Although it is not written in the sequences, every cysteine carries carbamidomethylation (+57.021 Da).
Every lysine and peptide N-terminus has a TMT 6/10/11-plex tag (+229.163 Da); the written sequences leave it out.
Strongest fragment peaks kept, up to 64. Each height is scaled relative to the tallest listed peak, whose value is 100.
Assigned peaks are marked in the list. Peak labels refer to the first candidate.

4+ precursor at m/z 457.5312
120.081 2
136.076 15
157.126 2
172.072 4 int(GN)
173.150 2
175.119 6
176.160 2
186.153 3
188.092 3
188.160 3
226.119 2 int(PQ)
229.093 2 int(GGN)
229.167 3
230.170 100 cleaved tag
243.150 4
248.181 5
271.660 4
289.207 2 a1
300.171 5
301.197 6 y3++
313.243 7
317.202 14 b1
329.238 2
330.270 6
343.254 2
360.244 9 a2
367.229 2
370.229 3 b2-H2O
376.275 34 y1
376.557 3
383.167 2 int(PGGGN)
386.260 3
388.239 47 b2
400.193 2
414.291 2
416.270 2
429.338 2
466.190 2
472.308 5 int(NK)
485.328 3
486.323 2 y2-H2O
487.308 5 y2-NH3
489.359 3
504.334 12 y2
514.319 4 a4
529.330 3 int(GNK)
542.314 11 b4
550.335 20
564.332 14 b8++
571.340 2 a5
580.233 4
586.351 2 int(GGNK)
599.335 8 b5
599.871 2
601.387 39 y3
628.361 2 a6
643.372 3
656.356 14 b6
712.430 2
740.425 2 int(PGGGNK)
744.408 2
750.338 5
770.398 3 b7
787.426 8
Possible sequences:
  SAPGGGNKVPQK (prob. 99%)
Molecular formula: C72[13C]12H142N19[15N]3O22; Theoretical neutral mass: 1826.0983 Da; Error: -1.4 ppm; Matched intensity: 71%; Bonds covered: 10 of 11; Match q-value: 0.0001; Protein: Nucleophosmin (Npm1, Q61937); Protein positions: 143-154; Organism: Mus musculus; Measured neutral mass: 1826.096 Da

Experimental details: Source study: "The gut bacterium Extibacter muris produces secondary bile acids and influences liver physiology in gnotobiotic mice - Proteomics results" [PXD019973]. Sample source (organism): Mus musculus. Liver lysed in urea/CHAPS buffer, desalted, TMT-10-plex labelled; nano-UPLC (C18, 150 min gradient) on Q Exactive HF; search against mouse UniProt in ProteomeDiscoverer 2.2. The sample: material: liver. Protease for the digest: trypsin. Acquisition was done on Q Exactive HF.